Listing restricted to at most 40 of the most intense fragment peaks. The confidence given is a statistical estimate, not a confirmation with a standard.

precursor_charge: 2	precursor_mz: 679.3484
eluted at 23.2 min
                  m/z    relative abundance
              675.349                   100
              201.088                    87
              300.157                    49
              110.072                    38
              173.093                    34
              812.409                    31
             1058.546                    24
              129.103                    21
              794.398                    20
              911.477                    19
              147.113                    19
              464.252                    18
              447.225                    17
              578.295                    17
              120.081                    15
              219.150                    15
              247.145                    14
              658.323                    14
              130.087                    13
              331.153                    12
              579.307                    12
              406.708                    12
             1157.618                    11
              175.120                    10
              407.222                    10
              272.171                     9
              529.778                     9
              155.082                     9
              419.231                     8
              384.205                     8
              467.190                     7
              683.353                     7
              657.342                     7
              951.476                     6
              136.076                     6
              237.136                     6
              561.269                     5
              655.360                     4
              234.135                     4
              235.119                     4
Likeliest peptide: AEVFVHPNGPYK (0.99)
Molecular formula: C64H92N16O17
Monoisotopic mass: 1356.6826 Da
Mass error: -0.3 ppm
Bonds covered: 9 of 11
Measured neutral mass: 1356.682 Da
Order not fixed by the main ion series: A1-E2, P10-Y11
Annotation: y6 at 675.349, b2 at 201.088, b3 at 300.157, H immonium at 110.072, a2 at 173.093, y7 at 812.409, y9 at 1058.546, y1-H2O at 129.103, y8 at 911.477, y1 at 147.113, y4 at 464.252, b4 at 447.225, y5 at 578.295, F immonium at 120.081, int VF-CO at 219.150, int VF at 247.145, y6-NH3 at 658.323, y1-NH3 at 130.087, y10^2+ at 579.307, y7^2+ at 406.708, y10 at 1157.618, y9^2+ at 529.778, int GP at 155.082, a4 at 419.231, int FVH at 384.205, b6 at 683.353, b9 at 951.476, Y immonium at 136.076, int VH at 237.136, y5-NH3 at 561.269, a6 at 655.360, int HP at 235.119

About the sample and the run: Digestion of the proteins employed trypsin. MS2 fragmentation method: HCD.